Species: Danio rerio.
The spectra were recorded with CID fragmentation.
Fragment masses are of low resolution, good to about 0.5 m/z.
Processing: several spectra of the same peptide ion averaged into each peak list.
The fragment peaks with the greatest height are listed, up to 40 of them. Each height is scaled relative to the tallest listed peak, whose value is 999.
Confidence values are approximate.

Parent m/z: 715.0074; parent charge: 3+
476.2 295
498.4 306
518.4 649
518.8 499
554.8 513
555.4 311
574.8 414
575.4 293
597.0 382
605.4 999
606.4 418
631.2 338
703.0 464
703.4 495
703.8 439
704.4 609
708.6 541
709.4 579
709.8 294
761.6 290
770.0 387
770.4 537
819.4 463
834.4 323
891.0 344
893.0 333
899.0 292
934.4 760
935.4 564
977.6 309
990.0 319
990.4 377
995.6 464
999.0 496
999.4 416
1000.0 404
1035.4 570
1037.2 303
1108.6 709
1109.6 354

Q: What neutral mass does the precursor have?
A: First m/z − 1.00728, then × 3: 2142.000 Da.

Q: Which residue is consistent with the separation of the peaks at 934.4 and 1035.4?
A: The observed gap, 101.0, agrees with the residue mass of threonine (T), 101.0.

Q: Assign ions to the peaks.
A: 476.2 (y4), 498.4 (b9^2+), 518.4 (y9^2+), 554.8 (b10^2+), 574.8 (y10^2+), 605.4 (y5 or b11^2+), 631.2 (y11^2+), 704.4 (y6), 770.0 (b14^2+), 819.4 (y7), 834.4 (b15^2+), 893.0 (y15^2+), 899.0 (b16^2+), 934.4 (y8), 935.4 (y8 isotope), 995.6 (b9), 999.0 (b18^2+), 1035.4 (y9), 1108.6 (b10), 1109.6 (b10 isotope)

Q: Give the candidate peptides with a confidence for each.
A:
* SGTIFDNFLITDDVEEAEK - near certain